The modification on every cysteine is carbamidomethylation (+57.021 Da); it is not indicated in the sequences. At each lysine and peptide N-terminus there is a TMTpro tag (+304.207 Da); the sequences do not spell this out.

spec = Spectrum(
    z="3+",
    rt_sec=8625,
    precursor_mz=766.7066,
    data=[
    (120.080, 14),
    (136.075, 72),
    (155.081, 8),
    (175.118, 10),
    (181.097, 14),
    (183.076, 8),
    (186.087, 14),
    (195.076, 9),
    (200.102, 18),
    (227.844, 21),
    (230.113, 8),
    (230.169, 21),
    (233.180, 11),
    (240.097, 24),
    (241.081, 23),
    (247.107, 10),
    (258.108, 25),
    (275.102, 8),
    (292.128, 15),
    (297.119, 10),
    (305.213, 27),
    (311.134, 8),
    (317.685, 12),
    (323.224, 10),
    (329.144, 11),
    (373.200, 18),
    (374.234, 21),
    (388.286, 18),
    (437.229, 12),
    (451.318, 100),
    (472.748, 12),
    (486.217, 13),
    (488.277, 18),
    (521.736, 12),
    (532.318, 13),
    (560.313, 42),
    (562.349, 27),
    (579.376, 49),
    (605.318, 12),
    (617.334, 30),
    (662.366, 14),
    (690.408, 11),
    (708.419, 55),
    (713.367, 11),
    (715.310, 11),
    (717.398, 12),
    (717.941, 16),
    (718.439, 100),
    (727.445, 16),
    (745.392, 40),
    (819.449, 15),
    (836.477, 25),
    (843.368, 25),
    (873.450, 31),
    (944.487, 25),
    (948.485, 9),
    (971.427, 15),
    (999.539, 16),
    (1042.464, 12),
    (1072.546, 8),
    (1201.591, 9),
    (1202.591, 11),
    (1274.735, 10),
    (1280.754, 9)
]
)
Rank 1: S(ph)WGQQAQEYQEQK (0.99)
PTMs: phosphorylation on S1
Elemental formula: C85[13C]14H151N22[15N]4O34P
Monoisotopic mass: 2297.0975 Da
Mass error: +0.2 ppm
Share of listed intensity explained: 59%
Protein: F-actin-uncapping protein LRRC16A (CARMIL1, Q5VZK9)
Location: 1331-1343
Matched peaks: 451.318 y1; 579.376 y2; 708.419 y3; 836.477 y4; 999.539 y5; 715.310 b3; 843.368 b4; 971.427 b5; 1042.464 b6; 562.349 y2-NH3; 690.408 y3-H2O; 819.449 y4-NH3; 560.313 b2-H3PO4; 617.334 b3-H3PO4; 745.392 b4-H3PO4; 873.450 b5-H3PO4; 944.487 b6-H3PO4; 1072.546 b7-H3PO4; 1201.591 b8-H3PO4; 186.087 internal-GQ; 200.102 internal-QA; 230.113 internal-QE-CO; 240.097 internal-QE-H2O; 258.108 internal-QE; 292.128 internal-YQ; 311.134 internal-AQE-H2O; 329.144 internal-AQE; 136.075 imm Y; 305.213 tag ion; 1202.591 b8-H3PO4 iso1

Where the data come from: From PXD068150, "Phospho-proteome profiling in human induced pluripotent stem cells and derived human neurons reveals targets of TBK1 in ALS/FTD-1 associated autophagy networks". The sample under study is from Homo sapiens. For digestion, trypsin was used. Fragmentation by HCD.